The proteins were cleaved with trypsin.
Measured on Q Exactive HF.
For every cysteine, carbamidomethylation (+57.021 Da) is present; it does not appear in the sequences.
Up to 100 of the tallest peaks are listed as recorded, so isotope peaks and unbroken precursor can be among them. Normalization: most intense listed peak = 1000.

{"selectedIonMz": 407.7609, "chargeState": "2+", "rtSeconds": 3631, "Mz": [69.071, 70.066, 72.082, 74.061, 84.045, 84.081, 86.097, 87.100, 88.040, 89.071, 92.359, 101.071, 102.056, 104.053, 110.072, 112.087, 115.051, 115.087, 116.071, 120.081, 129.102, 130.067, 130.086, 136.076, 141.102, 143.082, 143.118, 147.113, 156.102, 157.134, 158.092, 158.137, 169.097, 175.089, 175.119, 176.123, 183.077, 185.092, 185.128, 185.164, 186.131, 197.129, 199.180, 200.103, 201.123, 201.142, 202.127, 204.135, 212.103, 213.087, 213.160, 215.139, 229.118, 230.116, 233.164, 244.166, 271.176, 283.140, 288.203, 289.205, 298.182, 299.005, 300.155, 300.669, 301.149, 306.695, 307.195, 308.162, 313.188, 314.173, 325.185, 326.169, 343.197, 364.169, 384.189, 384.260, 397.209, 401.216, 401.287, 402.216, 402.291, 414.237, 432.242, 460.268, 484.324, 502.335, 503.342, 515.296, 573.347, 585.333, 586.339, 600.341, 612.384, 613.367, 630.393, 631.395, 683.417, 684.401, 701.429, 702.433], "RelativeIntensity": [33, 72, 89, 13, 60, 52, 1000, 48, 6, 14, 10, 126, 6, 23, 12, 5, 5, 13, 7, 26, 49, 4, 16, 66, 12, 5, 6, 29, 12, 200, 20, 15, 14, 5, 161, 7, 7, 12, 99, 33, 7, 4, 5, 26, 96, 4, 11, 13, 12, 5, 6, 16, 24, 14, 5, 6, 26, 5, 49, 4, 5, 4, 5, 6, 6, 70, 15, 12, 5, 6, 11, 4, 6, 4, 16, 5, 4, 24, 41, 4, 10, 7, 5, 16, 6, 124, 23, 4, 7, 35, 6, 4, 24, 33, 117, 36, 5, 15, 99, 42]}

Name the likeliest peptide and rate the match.
IAQTLLR, 99%

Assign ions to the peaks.
74.061 Imm-T; 84.045 Imm-Q-17; 86.097 Imm-L/I; 87.100 Imm-L/I iso1; 101.071 Imm-Q; 112.087 Imm-R-17; 157.134 a2; 158.092 y1-17; 158.137 a2 iso1; 175.119 y1; 176.123 y1 iso1; 185.128 b2; 186.131 b2 iso1; 197.129 int. TL-18; 200.103 int. AQ; 212.103 int. QT-18; 215.139 int. TL; 230.116 int. QT; 271.176 y2-17; 283.140 int. AQT-18; 288.203 y2; 289.205 y2 iso1; 301.149 int. AQT; 306.695 y5-18^2; 307.195 y5-18^2 iso1; 313.188 b3; 325.185 int. QTL-18; 343.197 int. QTL; 384.260 y3-17; 397.209 b4-17; 401.287 y3; 402.291 y3 iso1; 414.237 b4; 484.324 y4-18; 502.335 y4; 503.342 y4 iso1; 612.384 y5-18; 613.367 y5-17; 630.393 y5; 631.395 y5 iso1; 683.417 y6-18; 684.401 y6-17; 701.429 y6; 702.433 y6 iso1

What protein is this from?
NAD(P)-binding domain-containing protein (LOC100801140, I1LJY2), residues 115 to 121; number of other genes with the same peptide: 1.

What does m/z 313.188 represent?
What appears at m/z 313.188 is b3, namely the first 3 residues (IAQ), charge 1+.

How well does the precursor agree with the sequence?
Since the calculated m/z is 407.7609, the error works out to 0.0 ppm.

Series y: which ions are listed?
y1, y2, y3, y4, y5 and y6.